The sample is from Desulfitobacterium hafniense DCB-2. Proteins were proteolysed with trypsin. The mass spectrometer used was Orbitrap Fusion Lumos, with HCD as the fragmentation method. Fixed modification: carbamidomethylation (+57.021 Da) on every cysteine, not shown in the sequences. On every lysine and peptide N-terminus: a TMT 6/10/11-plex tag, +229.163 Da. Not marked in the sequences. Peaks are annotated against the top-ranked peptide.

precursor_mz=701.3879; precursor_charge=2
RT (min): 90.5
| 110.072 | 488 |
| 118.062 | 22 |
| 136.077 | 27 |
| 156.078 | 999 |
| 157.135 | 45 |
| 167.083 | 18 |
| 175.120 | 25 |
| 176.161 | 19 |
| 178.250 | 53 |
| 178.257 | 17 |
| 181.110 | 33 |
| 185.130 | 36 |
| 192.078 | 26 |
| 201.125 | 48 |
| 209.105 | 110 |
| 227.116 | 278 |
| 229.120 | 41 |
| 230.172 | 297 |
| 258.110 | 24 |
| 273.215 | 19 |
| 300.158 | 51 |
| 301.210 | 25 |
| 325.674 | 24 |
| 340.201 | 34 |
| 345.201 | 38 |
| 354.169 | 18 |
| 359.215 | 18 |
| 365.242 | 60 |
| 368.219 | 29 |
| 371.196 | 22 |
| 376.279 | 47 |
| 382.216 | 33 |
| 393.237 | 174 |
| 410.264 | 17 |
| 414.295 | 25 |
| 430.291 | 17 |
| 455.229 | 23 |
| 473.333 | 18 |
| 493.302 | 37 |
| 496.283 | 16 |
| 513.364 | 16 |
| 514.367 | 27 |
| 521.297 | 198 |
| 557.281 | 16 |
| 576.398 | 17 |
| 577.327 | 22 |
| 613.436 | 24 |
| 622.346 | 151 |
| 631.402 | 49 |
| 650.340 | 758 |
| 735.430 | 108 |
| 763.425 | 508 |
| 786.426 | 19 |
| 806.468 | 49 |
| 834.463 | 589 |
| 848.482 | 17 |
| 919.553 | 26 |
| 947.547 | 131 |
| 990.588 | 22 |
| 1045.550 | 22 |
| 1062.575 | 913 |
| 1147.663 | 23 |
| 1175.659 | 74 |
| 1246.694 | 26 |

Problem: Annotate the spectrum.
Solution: 156.078 [y_1] | 227.116 [y_2] | 340.201 [y_3] | 455.229 [y_4] | 393.237 [b_1] | 521.297 [b_2] | 650.340 [b_3] | 763.425 [b_4] | 834.463 [b_5] | 947.547 [b_6] | 1062.575 [b_7] | 1175.659 [b_8] | 1246.694 [b_9] | 209.105 [y_2-H2O] | 1045.550 [b_7-NH3] | 365.242 [a_1] | 493.302 [a_2] | 622.346 [a_3] | 735.430 [a_4] | 806.468 [a_5] | 919.553 [a_6] | 1147.663 [a_8] | 157.135 [int IA-CO] | 185.130 [int IA] | 201.125 [int ID-CO] | 229.120 [int ID] | 258.110 [int QE] | 300.158 [int AID] | 371.196 [int QEI] | 110.072 [H immonium] | 136.077 [Y immonium] | 230.172 [cleaved tag]

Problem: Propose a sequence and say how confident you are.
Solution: YQEIAIDIAH
Confidence: near certain, 99%
Alternative assignments: none close

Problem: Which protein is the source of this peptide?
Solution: Transcriptional regulator, GntR family (Dhaf_1338, B8G276), residues 7 to 16.